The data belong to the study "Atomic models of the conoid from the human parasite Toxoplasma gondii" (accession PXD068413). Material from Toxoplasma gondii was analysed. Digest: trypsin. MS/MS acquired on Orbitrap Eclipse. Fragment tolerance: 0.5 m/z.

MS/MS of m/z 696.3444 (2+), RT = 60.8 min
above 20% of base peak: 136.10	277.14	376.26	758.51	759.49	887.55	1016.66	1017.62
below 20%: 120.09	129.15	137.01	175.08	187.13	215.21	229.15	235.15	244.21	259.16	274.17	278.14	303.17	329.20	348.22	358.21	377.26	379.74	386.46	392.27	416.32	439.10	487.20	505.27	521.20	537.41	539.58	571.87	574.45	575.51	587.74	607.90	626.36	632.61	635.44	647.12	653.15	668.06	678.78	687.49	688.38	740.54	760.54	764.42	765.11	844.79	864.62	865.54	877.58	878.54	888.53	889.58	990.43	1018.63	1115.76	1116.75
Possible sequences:
#1 (ac)-AYVEEPSSALQR 99%
Theoretical neutral mass: 1390.6729 Da; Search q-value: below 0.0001; Organism: Toxoplasma gondii; Neutral mass: 1390.674 Da; Residues whose order the peaks leave open: A1-Y2, P6-S7, S8-A9
Peak annotations: y7 (758.51), b2 (277.14), imm Y (136.10), y9 (1016.66), y7+i (759.49), b3 (376.26), y8 (887.55), y9+i (1017.62), y8+i (888.53), y1 (175.08), prec-H2O(2+) (687.49), y10 (1115.76), a3 (348.22), b3-H2O (358.21), b4 (505.27), y3 (416.32), b3+i (377.26), y7(2+) (379.74), y10+i (1116.75), y5 (574.45), b2-H2O (259.16), y2 (303.17), b4-H2O (487.20), y7-H2O (740.54)